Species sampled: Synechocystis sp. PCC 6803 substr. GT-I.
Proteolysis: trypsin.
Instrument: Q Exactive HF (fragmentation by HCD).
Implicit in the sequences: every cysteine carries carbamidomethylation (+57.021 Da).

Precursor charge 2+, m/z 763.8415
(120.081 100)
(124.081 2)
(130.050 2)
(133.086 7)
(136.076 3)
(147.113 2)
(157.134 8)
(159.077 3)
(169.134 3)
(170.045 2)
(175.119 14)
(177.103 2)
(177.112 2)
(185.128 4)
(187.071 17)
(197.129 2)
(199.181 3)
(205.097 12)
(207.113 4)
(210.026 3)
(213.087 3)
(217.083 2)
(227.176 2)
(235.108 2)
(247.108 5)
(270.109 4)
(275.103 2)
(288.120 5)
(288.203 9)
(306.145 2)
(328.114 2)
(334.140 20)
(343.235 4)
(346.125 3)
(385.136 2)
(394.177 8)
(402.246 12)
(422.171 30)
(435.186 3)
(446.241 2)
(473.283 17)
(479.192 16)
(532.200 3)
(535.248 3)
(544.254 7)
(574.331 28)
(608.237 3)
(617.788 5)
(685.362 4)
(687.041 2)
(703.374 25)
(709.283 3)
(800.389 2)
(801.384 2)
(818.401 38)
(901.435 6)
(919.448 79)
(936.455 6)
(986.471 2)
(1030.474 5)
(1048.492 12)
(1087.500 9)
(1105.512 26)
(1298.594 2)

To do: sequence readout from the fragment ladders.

The precursor sits at m/z 763.8415 with charge 2+, so the neutral mass is 1525.668 Da.

y series, reading in from the C-terminus, initial value water plus a proton (19.018):
y1 175.119: +156.101 = R
y2 288.203: +113.084 = L/I
y3 402.246: +114.043 = N
y4 473.283: +71.037 = A
y5 574.331: +101.048 = T
y6 703.374: +129.043 = E
y7 818.401: +115.027 = D
y8 919.448: +101.047 = T
y9 1048.492: +129.044 = E
y10 1105.512: +57.020 = G
From: last y ion; to: whole peptide (MH+); difference: 421.16 = residues not identified by this step

b fragments, read from the N-terminus, starting with one proton (1.007):
b(n) 275.103: +274.096 = residues not identified by this step
b(n) 422.171: +147.068 = F
b(n) 479.192: +57.021 = G
b(n) 608.237: +129.045 = E
b(n) 709.283: +101.046 = T

Reading, N- to C-terminus: [274.096 Da]FGETDETANLR (unresolved stretches are given as masses). Leu and Ile weigh the same, so both are written L.

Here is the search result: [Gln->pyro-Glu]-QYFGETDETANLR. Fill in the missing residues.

[Gln->pyro-Glu]-QY weighs 274.095, for the gap of 274.096.
The whole peptide comes to 1525.669 Da, against 1525.668 measured.

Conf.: secure
Marked peaks: immonium F at 120.081, immonium Y at 136.076, int(GE-CO) at 159.077, y1 at 175.119, int(FG-CO) at 177.103, int(GE) at 187.071, int(FG) at 205.097, int(TD) at 217.083, a2 at 247.108, int(GET-H2O) at 270.109, b2 at 275.103, int(GET) at 288.120, y2 at 288.203, int(ETD-H2O) at 328.114, int(FGE) at 334.140, int(ETD) at 346.125, a3 at 394.177, y3 at 402.246, b3 at 422.171, int(FGET) at 435.186, y4 at 473.283, b4 at 479.192, y10-H2O 2+ at 544.254, y5 at 574.331, b5 at 608.237, y11-H2O 2+ at 617.788, y6-H2O at 685.362, y6 at 703.374, b6 at 709.283, y7-H2O at 800.389, y7 at 818.401, y8-H2O at 901.435, y8 at 919.448, y9-H2O at 1030.474, y9 at 1048.492, y10-H2O at 1087.500, y10 at 1105.512